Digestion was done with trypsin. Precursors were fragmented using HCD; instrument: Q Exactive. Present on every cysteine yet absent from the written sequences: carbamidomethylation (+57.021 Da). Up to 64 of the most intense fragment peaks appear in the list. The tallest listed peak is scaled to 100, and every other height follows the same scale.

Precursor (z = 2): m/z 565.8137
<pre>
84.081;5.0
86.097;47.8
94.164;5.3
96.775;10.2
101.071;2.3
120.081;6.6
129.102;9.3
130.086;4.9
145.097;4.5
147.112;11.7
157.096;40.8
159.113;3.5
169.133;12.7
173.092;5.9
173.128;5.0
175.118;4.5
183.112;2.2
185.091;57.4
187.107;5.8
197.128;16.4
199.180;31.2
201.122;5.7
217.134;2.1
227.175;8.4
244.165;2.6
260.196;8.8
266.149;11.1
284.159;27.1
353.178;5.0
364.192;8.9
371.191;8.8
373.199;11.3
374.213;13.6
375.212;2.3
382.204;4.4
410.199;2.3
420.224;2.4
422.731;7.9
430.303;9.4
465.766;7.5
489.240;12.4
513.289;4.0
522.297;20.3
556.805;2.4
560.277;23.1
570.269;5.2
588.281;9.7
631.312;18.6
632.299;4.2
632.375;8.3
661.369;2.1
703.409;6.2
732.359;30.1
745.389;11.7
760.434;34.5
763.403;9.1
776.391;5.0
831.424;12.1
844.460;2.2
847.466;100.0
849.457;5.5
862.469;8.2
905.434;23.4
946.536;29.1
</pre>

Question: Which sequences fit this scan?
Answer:
1. SPVSGAAMGLIK - confident

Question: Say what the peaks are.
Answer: 84.08 (imm K-17), 86.10 (imm L/I), 129.10 (y1-18), 130.09 (y1-17), 147.11 (y1), 157.10 (a2), 159.11 (internal VS-28), 169.13 (internal PV-28), 185.09 (b2), 187.11 (internal VS), 197.13 (internal PV), 199.18 (internal LI-28), 227.18 (internal LI), 260.20 (y2), 266.15 (b3-18), 284.16 (b3), 353.18 (b4-18), 371.19 (b4), 410.20 (b5-18), 430.30 (y4), 513.29 (y11-18^2+), 522.30 (y11^2+), 556.81 (p-18^2+), 632.38 (y6), 703.41 (y7), 760.43 (y8), 847.47 (y9), 946.54 (y10)
Looks chimeric with: M(+15.99)KSVVTTVVTAADAAGR, 3+, precursor 564.97. Ions: 175.12 (y1), 374.21 (y4), 489.24 (y5), 560.28 (y6), 631.31 (y7), 732.36 (y8), 763.40 (b7), 831.42 (y9), 862.47 (b8)